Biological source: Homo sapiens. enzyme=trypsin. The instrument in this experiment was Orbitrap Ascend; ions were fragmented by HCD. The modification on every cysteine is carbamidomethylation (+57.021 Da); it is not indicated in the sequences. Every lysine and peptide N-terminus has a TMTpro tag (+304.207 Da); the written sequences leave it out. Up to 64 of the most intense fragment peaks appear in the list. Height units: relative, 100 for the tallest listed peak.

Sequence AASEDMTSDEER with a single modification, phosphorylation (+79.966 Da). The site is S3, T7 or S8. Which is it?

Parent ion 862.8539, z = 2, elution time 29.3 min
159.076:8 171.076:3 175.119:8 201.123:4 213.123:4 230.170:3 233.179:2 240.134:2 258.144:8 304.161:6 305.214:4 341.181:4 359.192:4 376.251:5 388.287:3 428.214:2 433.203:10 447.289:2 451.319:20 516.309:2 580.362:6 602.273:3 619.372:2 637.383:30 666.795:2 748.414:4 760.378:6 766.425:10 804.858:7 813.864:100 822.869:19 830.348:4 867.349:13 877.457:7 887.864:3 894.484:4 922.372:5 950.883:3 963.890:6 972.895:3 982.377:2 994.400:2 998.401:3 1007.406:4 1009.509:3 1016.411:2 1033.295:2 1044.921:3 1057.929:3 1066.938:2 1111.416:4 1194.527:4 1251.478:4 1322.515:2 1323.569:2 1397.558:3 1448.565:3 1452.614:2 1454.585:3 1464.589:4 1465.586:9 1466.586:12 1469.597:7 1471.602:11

With the modification on S3 there is a fit to y7 at 867.349, y8 at 982.377 and y9 at 1111.416; with it on T7 there is not. The observation of y7 at 867.349, y8 at 982.377 and y9 at 1111.416 is consistent with S3 and inconsistent with S8. The modification is on S3: AAS[+79.9663]EDMTSDEER.

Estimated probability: 0.99
Ions assigned:
m/z 175.119: y1 +R
m/z 304.161: y2 +E
m/z 433.203: y3 +E
m/z 867.349: y7
m/z 982.377: y8 +D
m/z 1111.416: y9 +E
m/z 376.251: b1 +A
m/z 447.289: b2 +A
m/z 1251.478: y11-H3PO4
m/z 516.309: b3-H3PO4
m/z 760.378: b5-H3PO4
m/z 1194.527: b9-H3PO4
m/z 1323.569: b10-H3PO4
m/z 1452.614: b11-H3PO4
m/z 813.864: p-H3PO4(2+)
m/z 305.214: cleaved tag